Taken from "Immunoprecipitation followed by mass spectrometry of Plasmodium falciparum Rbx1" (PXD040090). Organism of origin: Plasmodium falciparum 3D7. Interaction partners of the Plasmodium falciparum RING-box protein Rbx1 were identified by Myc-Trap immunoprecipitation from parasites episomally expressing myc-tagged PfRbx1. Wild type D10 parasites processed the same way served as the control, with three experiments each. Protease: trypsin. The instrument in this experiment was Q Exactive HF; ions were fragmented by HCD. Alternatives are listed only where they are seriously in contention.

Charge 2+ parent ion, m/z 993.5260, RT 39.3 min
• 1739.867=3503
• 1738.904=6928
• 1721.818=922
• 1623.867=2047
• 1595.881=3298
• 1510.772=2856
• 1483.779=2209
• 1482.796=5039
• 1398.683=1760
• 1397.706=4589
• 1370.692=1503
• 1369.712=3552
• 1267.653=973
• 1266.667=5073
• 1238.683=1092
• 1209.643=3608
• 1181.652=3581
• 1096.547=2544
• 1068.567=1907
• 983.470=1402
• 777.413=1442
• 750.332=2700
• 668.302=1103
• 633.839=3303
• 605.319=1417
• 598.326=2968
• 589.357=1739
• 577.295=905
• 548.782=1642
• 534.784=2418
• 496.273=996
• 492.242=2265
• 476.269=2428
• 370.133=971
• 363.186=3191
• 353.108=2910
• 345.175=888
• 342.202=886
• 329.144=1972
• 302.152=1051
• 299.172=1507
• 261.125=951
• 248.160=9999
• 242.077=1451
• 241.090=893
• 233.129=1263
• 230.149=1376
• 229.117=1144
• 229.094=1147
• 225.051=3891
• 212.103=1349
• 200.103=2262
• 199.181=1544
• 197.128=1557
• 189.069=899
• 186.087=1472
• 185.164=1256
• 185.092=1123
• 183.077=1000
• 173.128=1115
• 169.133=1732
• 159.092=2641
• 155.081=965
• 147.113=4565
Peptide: AQELRPNC[Propionamide]LLGMLLDTK (fair)
Fragment matches: 147.113 [y1], 183.077 [b2-NH3], 189.069 [int(GM)], 200.103 [b2], 212.103 [int(PN)], 229.117 [int(LD)], 230.149 [y2-H2O], 248.160 [y2], 302.152 [int(LGM)], 329.144 [b3], 342.202 [int(LLD)], 345.175 [y3-H2O], 363.186 [y3], 476.269 [y4], 492.242 [b8++], 548.782 [b9++], 589.357 [y5], 598.326 [b5], 605.319 [b10++], 633.839 [b11++], 777.413 [y7], 983.470 [b8], 1068.567 [a9], 1096.547 [b9], 1181.652 [a10], 1209.643 [b10], 1266.667 [b11], 1369.712 [a12], 1370.692 [y12-H2O], 1397.706 [b12], 1482.796 [a13], 1510.772 [b13], 1595.881 [a14], 1623.867 [b14], 1738.904 [b15]